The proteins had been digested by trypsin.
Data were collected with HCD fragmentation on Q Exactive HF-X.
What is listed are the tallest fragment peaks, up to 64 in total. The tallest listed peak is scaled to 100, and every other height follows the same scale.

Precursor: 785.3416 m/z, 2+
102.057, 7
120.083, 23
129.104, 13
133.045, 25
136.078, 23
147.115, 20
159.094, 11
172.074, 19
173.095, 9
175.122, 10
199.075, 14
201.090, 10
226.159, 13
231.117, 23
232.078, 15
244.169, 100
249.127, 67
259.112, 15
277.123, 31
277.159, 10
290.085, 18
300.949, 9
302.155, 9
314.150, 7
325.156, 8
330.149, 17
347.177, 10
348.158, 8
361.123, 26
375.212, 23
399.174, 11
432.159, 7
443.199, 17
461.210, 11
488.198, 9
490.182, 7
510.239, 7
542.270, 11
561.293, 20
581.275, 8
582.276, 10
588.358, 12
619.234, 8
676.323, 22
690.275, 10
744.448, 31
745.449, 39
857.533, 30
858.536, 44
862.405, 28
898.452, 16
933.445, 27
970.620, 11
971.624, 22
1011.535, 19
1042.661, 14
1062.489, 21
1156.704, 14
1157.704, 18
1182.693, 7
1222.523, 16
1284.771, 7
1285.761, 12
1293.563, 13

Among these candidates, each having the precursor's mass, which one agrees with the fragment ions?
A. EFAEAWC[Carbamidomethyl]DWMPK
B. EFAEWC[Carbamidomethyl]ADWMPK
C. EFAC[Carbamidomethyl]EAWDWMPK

C, peptide EFAC[Carbamidomethyl]EAWDWMPK.

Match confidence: secure, 99%
Identified fragments:
a1 102.06
imm F 120.08
y1-H2O 129.10
imm C(cam) 133.05
y1 147.12
imm W 159.09
int EA-CO 173.10
int EA 201.09
y2-H2O 226.16
int AC[Carbamidomethyl] 232.08
y2 244.17
a2 249.13
b2-H2O 259.11
b2 277.12
int C[Carbamidomethyl]E 290.09
b3-H2O 330.15
b3 348.16
int AC[Carbamidomethyl]E 361.12
y3 375.21
int AC[Carbamidomethyl]EA 432.16
int WDW 488.20
b4-H2O 490.18
y4 561.29
b5-H2O 619.23
y5 676.32
y6 862.41
y7 933.45
y8 1062.49
y9 1222.52
y10 1293.56
Probable co-eluting peptide: GNLGANAILGVSIAAAR (2+), giving b2 172.07, y1 175.12, y6 588.36, y8 744.45, y9 857.53, y10 970.62